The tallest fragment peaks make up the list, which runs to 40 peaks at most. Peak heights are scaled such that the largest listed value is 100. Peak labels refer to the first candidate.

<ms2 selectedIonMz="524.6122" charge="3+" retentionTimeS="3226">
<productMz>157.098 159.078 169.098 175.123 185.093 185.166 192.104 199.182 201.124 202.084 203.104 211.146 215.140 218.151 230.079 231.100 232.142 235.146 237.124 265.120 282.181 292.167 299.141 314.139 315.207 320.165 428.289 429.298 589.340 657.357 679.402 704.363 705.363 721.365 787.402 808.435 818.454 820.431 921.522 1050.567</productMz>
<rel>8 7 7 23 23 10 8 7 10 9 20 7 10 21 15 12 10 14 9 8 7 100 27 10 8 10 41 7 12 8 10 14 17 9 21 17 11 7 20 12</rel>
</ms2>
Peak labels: a2 292.167 | y4 428.289 | y2 218.151 | y8 921.522 | y7 808.435 | y9 1050.567 | b2 320.165 | y2-NH3 201.124 | int. PLA 282.181
Proposed sequence: K(+27.99)YTTELENHPLAK
Reliability: highly likely
Other candidates: (+27.99)-KYTTELENHPLAK, less likely
Molecular formula: C70H110N18O23; Calculated mass: 1570.7991 Da; Share of listed intensity explained: 39%

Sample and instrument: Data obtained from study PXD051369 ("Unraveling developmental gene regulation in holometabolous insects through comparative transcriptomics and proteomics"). Sample from Bombyx mori. Sample conditions: material: whole animal; time: egg, freshly laid (white); stage: egg. The proteins had been digested by trypsin. Instrument and fragmentation method: Orbitrap Exploris 480, HCD.